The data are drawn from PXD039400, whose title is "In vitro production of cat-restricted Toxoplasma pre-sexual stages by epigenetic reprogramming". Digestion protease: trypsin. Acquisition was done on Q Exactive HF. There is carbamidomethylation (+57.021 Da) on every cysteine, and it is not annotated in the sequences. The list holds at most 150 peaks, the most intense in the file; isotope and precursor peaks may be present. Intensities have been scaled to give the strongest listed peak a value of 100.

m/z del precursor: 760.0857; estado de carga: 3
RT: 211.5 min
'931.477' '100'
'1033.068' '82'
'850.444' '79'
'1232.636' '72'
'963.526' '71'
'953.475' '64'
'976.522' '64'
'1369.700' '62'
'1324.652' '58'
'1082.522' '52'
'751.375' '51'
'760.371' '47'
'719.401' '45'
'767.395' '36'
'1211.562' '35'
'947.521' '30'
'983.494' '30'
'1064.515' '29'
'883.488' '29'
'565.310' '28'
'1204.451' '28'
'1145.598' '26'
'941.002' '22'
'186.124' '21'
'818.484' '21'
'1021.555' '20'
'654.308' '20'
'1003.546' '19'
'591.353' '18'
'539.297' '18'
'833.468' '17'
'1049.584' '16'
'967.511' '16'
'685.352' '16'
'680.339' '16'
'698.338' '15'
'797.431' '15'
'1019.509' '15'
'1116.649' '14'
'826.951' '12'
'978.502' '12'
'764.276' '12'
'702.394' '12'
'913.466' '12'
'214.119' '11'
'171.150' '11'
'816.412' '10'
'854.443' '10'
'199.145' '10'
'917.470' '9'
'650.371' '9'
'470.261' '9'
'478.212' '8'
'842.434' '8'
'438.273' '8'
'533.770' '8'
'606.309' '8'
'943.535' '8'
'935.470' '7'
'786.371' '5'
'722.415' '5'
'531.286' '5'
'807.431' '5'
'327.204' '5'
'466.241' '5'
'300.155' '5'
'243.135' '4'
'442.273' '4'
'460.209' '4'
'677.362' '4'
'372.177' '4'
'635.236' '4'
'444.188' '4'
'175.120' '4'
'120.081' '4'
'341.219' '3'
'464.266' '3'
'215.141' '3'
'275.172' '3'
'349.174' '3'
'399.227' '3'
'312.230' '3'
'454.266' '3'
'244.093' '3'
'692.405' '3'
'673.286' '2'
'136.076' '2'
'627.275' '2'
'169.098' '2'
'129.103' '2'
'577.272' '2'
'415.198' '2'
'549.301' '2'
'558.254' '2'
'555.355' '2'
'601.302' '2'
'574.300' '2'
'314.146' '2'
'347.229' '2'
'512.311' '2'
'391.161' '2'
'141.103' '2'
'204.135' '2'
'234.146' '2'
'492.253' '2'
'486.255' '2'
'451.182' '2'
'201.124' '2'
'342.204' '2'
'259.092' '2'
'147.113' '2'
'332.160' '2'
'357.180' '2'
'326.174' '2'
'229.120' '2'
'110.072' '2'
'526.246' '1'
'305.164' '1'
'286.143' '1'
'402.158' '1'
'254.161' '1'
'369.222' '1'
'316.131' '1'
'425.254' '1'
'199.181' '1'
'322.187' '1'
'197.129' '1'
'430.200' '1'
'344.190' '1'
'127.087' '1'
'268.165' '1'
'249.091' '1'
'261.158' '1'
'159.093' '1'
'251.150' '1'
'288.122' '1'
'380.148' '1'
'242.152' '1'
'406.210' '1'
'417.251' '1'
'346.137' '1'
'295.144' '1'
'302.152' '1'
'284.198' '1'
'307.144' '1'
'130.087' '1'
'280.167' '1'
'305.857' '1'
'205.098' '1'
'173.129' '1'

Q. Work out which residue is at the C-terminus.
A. Lysine, i.e. K.

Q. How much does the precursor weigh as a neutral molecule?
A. 2277.235 Da, from (m/z − 1.00728) × 3.

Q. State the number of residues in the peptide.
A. It contains 21 residues.

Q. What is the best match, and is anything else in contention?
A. NVIADIGLLHSTIPDLKEDSK (almost certain)

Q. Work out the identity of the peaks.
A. 147.113 y1, 234.146 y2, 349.174 y3, 478.212 y4, 606.309 y5, 719.401 y6, 931.477 y8, 466.241 y8^2+, 1145.598 y10, 1232.636 y11, 1369.700 y12, 685.352 y12^2+, 826.951 y15^2+, 883.488 y16^2+, 941.002 y17^2+, 976.522 y18^2+, 1033.068 y19^2+, 214.119 b2, 327.204 b3, 129.103 y1-H2O, 130.087 y1-NH3, 460.209 y4-H2O, 295.144 y5-NH3^2+, 816.412 y7-H2O, 913.466 y8-H2O, 967.511 y18-H2O^2+, 186.124 a2, 284.198 internal-VIA, 286.143 internal-DIG, 300.155 internal-IAD, 326.174 internal-IPD, 357.180 internal-ADIG, 399.227 internal-VIAD, 454.266 internal-PDLK, 486.255 internal-DLKE, 698.338 internal-PDLKED, 110.072 imm. H

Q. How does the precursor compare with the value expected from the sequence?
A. Expected m/z 760.0812; deviation +6.0 ppm.

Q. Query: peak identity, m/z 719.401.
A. Peak at m/z 719.401, assigned y6: the last 6 residues (LKEDSK), charge 1+.

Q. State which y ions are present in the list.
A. y1, y2, y3, y4, y5, y6, y8, y10, y11, y12, y15, y16, y17, y18 and y19.

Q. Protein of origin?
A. Sap18 (Sin3 associated polypeptide p18),putative (BN1205_048010, V4ZG90, Toxoplasma gondii), residues 569 to 589.